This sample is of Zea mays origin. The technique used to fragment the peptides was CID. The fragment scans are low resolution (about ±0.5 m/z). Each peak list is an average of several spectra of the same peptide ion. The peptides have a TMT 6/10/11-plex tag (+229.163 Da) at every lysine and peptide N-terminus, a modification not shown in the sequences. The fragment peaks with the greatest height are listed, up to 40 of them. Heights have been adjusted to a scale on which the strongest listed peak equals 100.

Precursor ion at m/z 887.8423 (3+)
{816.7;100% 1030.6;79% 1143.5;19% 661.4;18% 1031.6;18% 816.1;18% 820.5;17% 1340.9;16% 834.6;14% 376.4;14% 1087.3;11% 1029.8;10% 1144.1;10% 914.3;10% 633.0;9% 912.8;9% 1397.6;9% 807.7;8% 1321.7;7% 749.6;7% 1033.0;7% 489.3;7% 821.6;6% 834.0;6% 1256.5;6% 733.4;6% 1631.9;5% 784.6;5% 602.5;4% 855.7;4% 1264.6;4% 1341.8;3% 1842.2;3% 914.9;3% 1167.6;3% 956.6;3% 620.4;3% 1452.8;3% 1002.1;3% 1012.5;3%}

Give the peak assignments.
  376.4 y1+ +K
  489.3 y2+ +L
  602.5 y3+ +L
  749.6 y4+ +M[Oxidation]
  820.5 y5+ +A
  1264.6 y9+
  633.0 y9++
  1321.7 y10+ +G
  661.4 y10++
  1631.9 y14+
  816.7 y14++
  914.3 y16++ +PV
  620.4 b4+
  733.4 b5+ +L
  834.6 b6+ +T
  1340.9 b12+
  1397.6 b13+ +G
  1842.2 b17+
  1087.3 b20++ +AM[Oxidation]L
  1143.5 b21++ +L
  912.8 b17-H2O++
  1030.6 b8+ or b19++
  1341.8 b12+ M+1

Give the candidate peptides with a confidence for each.
VAGYLTPVPGGVGPM[Oxidation]TVAM[Oxidation]LLK, very strong

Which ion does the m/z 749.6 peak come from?
The ion y4+ accounts for m/z 749.6: the last 4 residues (MLLK), charge 1+.